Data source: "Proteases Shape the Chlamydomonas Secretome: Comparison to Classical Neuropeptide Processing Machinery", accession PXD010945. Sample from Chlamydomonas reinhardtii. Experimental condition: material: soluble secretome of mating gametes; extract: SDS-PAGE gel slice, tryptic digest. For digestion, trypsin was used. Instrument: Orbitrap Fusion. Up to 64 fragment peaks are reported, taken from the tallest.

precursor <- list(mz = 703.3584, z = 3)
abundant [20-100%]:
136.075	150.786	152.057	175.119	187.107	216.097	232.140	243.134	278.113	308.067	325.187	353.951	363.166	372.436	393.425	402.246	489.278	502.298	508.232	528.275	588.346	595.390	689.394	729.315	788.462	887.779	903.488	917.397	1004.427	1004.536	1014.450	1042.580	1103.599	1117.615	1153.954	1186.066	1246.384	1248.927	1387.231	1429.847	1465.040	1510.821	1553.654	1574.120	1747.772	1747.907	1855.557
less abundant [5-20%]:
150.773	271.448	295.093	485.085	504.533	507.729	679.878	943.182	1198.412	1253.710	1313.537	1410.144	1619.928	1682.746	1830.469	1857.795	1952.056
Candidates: {"YNSLEAGQQLTDVTVSVAGR": "confident, 99%"}
Molecular formula: C89H146N26O33 | Calculated mass: 2107.0546 Da | Error: -0.6 ppm | Bond coverage: 11 of 19 | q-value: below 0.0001 | Precursor neutral mass: 2107.053 Da
Interpreted peaks:
  136.075 Imm-Y
  175.119 y1
  232.140 y2
  278.113 b2
  402.246 y4
  489.278 y5
  588.346 y6
  689.394 y7
  788.462 y8
  903.488 y9
  1004.536 y10
  1117.615 y11